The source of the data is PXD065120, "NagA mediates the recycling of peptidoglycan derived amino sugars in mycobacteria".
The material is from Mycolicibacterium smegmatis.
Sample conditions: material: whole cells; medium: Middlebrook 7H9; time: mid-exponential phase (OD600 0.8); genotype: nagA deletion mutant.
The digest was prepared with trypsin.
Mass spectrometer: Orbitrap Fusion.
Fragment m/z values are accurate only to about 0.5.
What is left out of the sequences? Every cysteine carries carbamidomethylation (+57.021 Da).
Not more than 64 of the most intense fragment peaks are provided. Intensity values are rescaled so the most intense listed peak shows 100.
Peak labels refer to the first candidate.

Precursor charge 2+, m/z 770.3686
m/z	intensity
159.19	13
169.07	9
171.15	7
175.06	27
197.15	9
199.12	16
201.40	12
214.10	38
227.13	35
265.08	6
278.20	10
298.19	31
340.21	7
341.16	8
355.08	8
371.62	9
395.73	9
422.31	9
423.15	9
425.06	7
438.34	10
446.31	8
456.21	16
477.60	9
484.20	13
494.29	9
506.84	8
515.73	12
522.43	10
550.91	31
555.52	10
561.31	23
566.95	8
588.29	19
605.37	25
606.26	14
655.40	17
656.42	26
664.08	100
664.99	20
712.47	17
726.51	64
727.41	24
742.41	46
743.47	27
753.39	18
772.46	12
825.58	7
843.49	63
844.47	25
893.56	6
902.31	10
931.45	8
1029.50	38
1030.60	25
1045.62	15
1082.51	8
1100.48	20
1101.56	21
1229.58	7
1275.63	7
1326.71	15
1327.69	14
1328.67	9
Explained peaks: 175.06 y1; 605.37 y6; 742.41 y7; 371.62 y7++; 843.49 y8; 1029.50 y9; 1100.48 y10; 550.91 y10++; 1229.58 y11; 1326.71 y12; 664.08 y12++; 214.10 b2; 588.29 y6-NH3; 825.58 y8-H2O; 1082.51 y10-H2O; 197.15 b2-NH3; 423.15 b4-NH3; 494.29 b5-NH3; 422.31 b4-H2O or y8++; 159.19 immonium W; 743.47 y7 13C; 844.47 y8 13C; 1030.60 y9 13C; 1327.69 y12 13C
Top hit: VNPEAWTHGSSAQR
P(correct): 0.99
Modifications: none
Formula: C65H98N22O22
Intensity explained: 51%
Precursor neutral mass: 1538.723 Da
Residues whose order the peaks leave open: V1-N2, G9-Q13